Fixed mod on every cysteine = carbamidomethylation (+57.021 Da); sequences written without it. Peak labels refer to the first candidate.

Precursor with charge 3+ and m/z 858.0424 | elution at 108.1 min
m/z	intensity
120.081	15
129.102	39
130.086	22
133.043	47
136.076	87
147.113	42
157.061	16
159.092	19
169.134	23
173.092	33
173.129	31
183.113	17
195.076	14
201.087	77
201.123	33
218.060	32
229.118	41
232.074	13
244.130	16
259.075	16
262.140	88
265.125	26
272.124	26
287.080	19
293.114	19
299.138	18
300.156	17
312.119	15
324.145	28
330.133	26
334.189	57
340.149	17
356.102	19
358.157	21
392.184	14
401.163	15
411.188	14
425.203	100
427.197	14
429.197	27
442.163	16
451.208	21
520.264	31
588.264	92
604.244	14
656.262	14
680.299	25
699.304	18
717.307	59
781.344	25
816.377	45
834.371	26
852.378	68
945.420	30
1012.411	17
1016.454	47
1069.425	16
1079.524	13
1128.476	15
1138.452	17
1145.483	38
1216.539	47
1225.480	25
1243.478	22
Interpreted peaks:
147.11: y1 +K
262.14: y2 +D
425.20: y3 +Y
588.26: y4 +Y
717.31: y5 +E
816.38: y6 +V
945.42: y7 +E
1016.45: y8 +A
1145.48: y9 +E
1216.54: y10 +A
334.19: b3 +PVH
520.26: b4 +W
680.30: b5 +C
781.34: b6 +T
852.38: b7 +A
1012.41: b8 +C
1069.43: b9 +G
1243.48: b11 +SS
129.10: y1-18
130.09: y1-17
244.13: y2-18
699.30: y5-18
1128.48: y9-17
834.37: b7-18
1138.45: b10-18
1225.48: b11-18
169.13: a2
173.09: internal TA
173.13: internal SL-28
183.11: internal SL-18
201.09: internal AE
201.12: internal SL
218.06: internal CG
229.12: internal EV
232.07: internal AC
272.12: internal AEA
293.11: internal EY
300.16: internal AEV
324.15: internal HW
392.18: internal VEY
429.20: internal EAEV
442.16: internal YYD
133.04: C(cam) immonium
136.08: Y immonium
159.09: W immonium
Candidate: PVHWCTACGSSLAEAEVEYYDK (99%)
PTMs: only the fixed ones
Calculated monoisotopic mass: 2571.1046 Da
Intensity explained: 83%
Bond coverage: 18 of 21
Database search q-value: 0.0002
Protein match: Isoleucine--tRNA ligase (ileS, B4F2T5)
Neutral mass: 2571.105 Da

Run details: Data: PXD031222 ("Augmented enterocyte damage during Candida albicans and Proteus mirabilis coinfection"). Species in the dataset: Candida albicans and Proteus mirabilis HI4320. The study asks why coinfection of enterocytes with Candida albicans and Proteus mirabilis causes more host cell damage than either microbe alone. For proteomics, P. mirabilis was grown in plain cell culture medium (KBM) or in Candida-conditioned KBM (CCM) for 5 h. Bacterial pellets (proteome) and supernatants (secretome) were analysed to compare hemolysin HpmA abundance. Pellets were bead-beaten in SDS lysis buffer; supernatants were concentrated on C4 SPE. Proteins were reduced, alkylated, acetone-precipitated and digested with trypsin/LysC. Nano-LC on a 50 cm C18 column, positive ESI, Q Exactive HF data-dependent Top15 HCD, label-free. Sample details: strain: HI4320; medium: KBM cell culture medium; treatment: none (unconditioned medium); time: 5 h. Proteolysis was carried out with trypsin. Acquisition instrument: Q Exactive HF.